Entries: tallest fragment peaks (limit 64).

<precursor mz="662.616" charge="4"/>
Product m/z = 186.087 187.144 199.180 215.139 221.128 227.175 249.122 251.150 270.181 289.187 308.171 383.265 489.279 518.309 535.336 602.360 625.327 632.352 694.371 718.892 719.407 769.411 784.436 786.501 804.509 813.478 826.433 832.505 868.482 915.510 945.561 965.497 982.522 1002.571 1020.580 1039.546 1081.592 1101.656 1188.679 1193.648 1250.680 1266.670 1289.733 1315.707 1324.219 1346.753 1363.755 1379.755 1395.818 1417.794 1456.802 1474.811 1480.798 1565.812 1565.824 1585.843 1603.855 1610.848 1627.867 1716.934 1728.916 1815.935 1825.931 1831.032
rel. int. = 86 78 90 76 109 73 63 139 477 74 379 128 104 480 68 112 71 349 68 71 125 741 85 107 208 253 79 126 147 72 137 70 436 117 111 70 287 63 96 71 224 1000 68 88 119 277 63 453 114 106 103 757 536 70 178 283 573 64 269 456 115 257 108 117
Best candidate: LH(+57.02)VKPSISTFTLGQVNVHNPFVR
Confidence: tentative, 55%
Alternative assignments: LHVK(+57.02)PSISTFTLGQVNVHNPFVR - speculative, 10%; (+57.02)-LHVKPSISTFTLGQVNVHNPFVR - speculative, 10%
The peaks do not settle the modification site.
Matched peaks, taking the likeliest candidate:
- 186.087: internal GQ
- 187.144: internal TL-CO
- 215.139: internal TL
- 221.128: internal TF-CO
- 249.122: internal TF
- 308.171: b2
- 518.309: y4
- 535.336: b4
- 625.327: y11-NH3^2
- 632.352: y5
- 769.411: y6
- 804.509: a7
- 832.505: b7
- 868.482: y7
- 965.497: y8-NH3
- 982.522: y8
- 1002.571: b9-H2O
- 1020.580: b9
- 1081.592: y9
- 1250.680: b11-H2O
- 1266.670: y11
- 1324.219: parent^2
- 1379.755: y12
- 1480.798: y13
- 1610.848: y14-NH3
- 1627.867: y14
- 1728.916: y15
- 1815.935: y16

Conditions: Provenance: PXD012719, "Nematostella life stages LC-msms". Material from Nematostella vectensis was analysed. Digestion enzyme: trypsin. Data acquired on Q Exactive. The peak lists were processed by MaxQuant, which moves fragments of known charge to their 1+ m/z.